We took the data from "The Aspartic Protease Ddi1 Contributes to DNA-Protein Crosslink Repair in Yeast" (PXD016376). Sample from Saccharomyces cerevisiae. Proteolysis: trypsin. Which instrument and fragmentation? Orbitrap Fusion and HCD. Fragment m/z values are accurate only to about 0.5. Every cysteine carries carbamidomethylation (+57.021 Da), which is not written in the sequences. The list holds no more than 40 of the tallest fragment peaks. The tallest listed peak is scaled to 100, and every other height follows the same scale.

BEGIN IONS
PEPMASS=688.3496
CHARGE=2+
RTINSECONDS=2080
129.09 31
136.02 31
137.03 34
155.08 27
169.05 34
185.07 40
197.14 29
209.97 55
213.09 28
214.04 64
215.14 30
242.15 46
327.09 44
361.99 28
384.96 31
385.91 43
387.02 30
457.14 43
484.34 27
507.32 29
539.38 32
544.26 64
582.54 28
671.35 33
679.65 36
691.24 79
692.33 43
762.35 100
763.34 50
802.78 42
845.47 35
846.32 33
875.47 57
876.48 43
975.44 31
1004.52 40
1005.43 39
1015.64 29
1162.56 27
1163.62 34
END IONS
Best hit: VNGTELAFSSQSK(+8.01) [firm]
Molecular formula: C52[13C]6H94N14[15N]2O22
Monoisotopic mass: 1374.6871 Da
Bond coverage: 9 of 12
Protein's organism: Saccharomyces cerevisiae
Assignments: y(1)-H2O (137.03); y(1) (155.08); b(2)-NH3 (197.14); b(2) (214.04); y(2) (242.15); y(4) (457.14); b(5)-NH3 (484.34); y(5) (544.26); parent-H2O++ (679.65); y(6) (691.24); y(6) iso1 (692.33); y(7) (762.35); y(7) iso1 (763.34); y(8) (875.47); y(9) (1004.52); y(11) (1162.56)